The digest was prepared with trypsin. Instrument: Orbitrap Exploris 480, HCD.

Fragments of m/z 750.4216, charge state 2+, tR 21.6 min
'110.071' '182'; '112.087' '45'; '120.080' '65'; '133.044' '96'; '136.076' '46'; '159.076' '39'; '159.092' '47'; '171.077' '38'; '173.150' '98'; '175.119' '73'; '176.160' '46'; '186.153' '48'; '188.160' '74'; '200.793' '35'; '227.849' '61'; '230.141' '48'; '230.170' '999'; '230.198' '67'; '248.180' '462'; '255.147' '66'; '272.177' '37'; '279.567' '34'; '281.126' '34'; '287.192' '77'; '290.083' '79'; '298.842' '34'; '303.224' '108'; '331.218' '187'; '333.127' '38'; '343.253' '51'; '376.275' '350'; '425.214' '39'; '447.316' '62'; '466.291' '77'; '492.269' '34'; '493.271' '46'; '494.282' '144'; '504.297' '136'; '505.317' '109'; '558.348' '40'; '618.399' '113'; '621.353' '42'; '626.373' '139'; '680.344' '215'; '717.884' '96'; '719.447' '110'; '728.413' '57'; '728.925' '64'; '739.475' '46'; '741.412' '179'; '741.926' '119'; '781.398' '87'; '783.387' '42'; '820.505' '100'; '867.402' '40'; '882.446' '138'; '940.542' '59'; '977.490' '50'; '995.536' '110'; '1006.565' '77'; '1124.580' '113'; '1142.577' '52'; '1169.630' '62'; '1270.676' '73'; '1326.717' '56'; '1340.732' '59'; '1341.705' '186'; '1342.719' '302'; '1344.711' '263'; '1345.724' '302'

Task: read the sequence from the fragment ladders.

The precursor at m/z 750.4216, charge 2+, has a neutral mass of 1498.829 Da.

Start at 19.018 (water plus a proton) and follow the y series from the C-terminus:
y1 376.275: +357.257 = K(+229.16)
y2 505.317: +129.042 = E
y3 618.399: +113.082 = L/I
y4 719.447: +101.048 = T
y5 820.505: +101.058 = T
y6 1006.565: +186.060 = E(+57.02)
y7 1169.630: +163.065 = Y
Spacing between the final y ion and MH+: 330.21 = T with the terminal +229.16

b series from the N-terminal end, starting value H+ (1.007):
b1 331.218: +330.211 = T with the terminal +229.16
b2 494.282: +163.064 = Y
b3 680.344: +186.062 = E(+57.02)
b4 781.398: +101.054 = T
b5 882.446: +101.048 = T
b6 995.536: +113.090 = L/I
b7 1124.580: +129.044 = E
Gap from the last b ion to MH+ - H2O: 357.25 = K(+229.16)

The match is [TMT6plex]-TYE[Carbamidomethyl]TTLEK[TMT6plex] (calculated mass 1498.828 Da). These steps cannot tell L from I.

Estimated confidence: probable
What each peak is:
  136.076 Imm-Y
  230.170 tag ion
  303.224 a1
  331.218 b1
  376.275 y1
  466.291 a2
  494.282 b2
  505.317 y2
  618.399 y3
  680.344 b3
  719.447 y4
  741.412 precursor-H2O^2
  781.398 b4
  820.505 y5
  882.446 b5
  995.536 b6
  1006.565 y6
  1124.580 b7
  1169.630 y7